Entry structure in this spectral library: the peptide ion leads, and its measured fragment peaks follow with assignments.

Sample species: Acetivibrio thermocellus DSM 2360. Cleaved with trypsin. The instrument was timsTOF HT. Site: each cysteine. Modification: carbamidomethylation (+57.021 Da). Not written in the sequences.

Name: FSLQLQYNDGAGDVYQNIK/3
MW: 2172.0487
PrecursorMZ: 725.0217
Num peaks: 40
260.199 112 y2
275.104 101
348.119 108
353.181 114
374.239 151 y3
406.173 130 QYN internal
443.267 120
476.251 278 b4
477.255 321
478.306 137
484.290 113 y4-H2O
502.291 110 y4
502.306 186
502.322 130
521.194 109
563.725 112
584.779 103
589.336 144 b5
597.297 125
633.296 109
647.816 110
665.360 999 y5
666.351 166
717.391 464 b6
758.381 113
762.337 112
764.432 277 y6
790.368 147
861.935 126
864.438 130
871.409 160
879.455 348 y7
886.411 145
919.473 111
936.478 508 y8
937.478 508 y8 13C
965.520 130
1007.521 122 y9
1064.522 192 y10
1120.471 103
Assignment confidence: very strong, 99%

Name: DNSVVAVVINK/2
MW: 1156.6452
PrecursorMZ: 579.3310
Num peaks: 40
230.077 200 b2
261.156 53 y2
270.181 167 VVA internal
272.082 66
281.085 52
282.071 125
289.117 79 a3
299.098 581 b3-H2O
317.107 245 b3
341.255 67
352.161 52
353.141 195
369.250 288 VVAV internal
370.172 84
371.154 262
374.241 474 y3
381.139 55
383.264 146 AVVI internal
388.181 57
394.204 56
398.169 276 b4-H2O
399.161 130
417.182 75
454.337 50
456.285 67 y4-NH3
473.307 125 y4
480.207 59
482.336 90
497.314 68
537.200 50
551.247 76
551.358 79
572.376 396 y5
643.411 898 y6
668.333 86
668.342 61
742.481 999 y7
841.548 164 y8
928.588 124 y9
929.581 136
Assignment confidence: very strong, 99%